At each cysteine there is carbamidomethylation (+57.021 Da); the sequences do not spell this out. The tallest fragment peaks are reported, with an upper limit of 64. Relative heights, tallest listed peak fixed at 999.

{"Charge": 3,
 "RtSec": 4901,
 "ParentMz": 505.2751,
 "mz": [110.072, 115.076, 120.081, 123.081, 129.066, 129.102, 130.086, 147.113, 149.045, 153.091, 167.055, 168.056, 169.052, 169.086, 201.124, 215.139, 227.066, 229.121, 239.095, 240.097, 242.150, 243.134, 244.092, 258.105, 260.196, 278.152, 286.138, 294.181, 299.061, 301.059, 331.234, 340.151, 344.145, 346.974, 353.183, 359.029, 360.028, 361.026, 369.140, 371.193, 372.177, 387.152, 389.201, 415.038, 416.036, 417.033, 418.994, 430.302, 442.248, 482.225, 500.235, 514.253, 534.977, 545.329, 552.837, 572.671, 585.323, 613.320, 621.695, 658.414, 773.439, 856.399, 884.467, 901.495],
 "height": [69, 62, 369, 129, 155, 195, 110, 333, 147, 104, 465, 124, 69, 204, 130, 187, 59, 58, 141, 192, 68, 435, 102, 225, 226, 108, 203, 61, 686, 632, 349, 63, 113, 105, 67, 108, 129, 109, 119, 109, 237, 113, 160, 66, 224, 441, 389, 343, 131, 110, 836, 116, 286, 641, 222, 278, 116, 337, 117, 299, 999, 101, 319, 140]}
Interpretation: LEEQLQDLDVALK
Estimated probability: 99%
PTMs: none
Theoretical neutral mass: 1512.8035 Da
Precursor error: -0.0 ppm
Bond coverage: 11 of 12
Source protein: Remodeling and spacing factor 1 (RSF1, Q96T23)
Residues: 947-959
Peak identities:
129.10 → y1-18
130.09 → y1-17
147.11 → y1
215.14 → a2
242.15 → internal QL
243.13 → b2
244.09 → internal QD
260.20 → y2
286.14 → internal DVA
331.23 → y3
344.15 → internal DLD
353.18 → internal EQL-18
369.14 → internal EEQ-18
371.19 → internal EQL
372.18 → b3
387.15 → internal EEQ
430.30 → y4
442.25 → y8-18^2
482.23 → b4-18
500.24 → b4
545.33 → y5
585.32 → a5
613.32 → b5
658.41 → y6
773.44 → y7
856.40 → b7
884.47 → y8-17
901.50 → y8

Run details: Sample source (organism): Homo sapiens. Sample details: strain: U2OS; treatment: untreated; time: 0 h; extract: His10-SUMO-2 conjugate purification (denaturing). Digest: trypsin. Method used for fragmentation: HCD.